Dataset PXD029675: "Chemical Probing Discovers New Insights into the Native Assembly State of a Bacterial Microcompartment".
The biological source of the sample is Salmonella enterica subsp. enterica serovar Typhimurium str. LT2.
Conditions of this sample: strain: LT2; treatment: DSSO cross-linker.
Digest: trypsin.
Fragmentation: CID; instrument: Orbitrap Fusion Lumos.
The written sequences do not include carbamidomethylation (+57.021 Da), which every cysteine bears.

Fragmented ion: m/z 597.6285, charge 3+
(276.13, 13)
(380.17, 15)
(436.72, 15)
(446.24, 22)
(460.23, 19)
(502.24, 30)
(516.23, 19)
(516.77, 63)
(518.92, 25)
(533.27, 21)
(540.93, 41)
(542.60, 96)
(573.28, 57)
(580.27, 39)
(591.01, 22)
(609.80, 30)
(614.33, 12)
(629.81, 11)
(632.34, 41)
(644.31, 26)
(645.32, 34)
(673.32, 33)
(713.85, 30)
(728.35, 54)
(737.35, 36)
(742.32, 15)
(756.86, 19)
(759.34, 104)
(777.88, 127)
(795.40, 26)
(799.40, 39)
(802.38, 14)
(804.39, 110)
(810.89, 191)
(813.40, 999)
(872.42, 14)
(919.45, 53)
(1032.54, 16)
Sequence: GIFQSVSEAIDAAHQAF (99%)
PTMs: none
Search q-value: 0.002
Cleavage: one end was not made by the enzyme
Annotation: b16++ = 813.40 | y15++ = 810.89 | b15++ = 777.88 | b16-H2O++ = 804.39 | y7 = 759.34 | y5 = 573.28 | y14-H2O++ = 728.35 | b9 = 919.45 | y15+++ = 540.93 | b6 = 632.34 | y11++ = 580.27 | y14++ = 737.35 | y13++ = 673.32 | y4 = 502.24 | b14++ = 713.85 | y6 = 644.31 | b4 = 446.24 | b5 = 533.27 | b10 = 1032.54 | y7++ = 380.17 | y8++ = 436.72 | y7-NH3 = 742.32 | y15-NH3++ = 802.38 | y8 = 872.42 | internal-FQ = 276.13 | b6-H2O = 614.33 | y12++ = 629.81